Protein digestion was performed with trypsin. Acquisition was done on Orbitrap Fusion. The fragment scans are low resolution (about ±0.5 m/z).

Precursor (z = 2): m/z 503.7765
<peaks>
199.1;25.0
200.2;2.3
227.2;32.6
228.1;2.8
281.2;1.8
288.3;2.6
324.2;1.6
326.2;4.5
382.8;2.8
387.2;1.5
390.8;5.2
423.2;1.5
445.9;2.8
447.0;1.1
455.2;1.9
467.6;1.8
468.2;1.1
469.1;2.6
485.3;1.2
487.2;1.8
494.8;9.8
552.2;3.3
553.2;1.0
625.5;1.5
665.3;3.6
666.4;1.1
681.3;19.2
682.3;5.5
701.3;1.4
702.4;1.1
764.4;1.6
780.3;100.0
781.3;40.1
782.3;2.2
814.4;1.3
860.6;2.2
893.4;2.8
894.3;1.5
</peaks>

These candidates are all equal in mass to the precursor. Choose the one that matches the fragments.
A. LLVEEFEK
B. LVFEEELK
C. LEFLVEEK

Candidate A: LLVEEFEK.

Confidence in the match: 0.99
Marked peaks:
  199.1 a2
  227.2 b2
  326.2 b3
  390.8 y6(2+)
  423.2 y3
  455.2 b4
  494.8 parent-H2O(2+)
  552.2 y4
  553.2 y4 isotope
  681.3 y5
  682.3 y5 isotope
  780.3 y6
  781.3 y6 isotope
  860.6 b7
  893.4 y7
  894.3 y7 isotope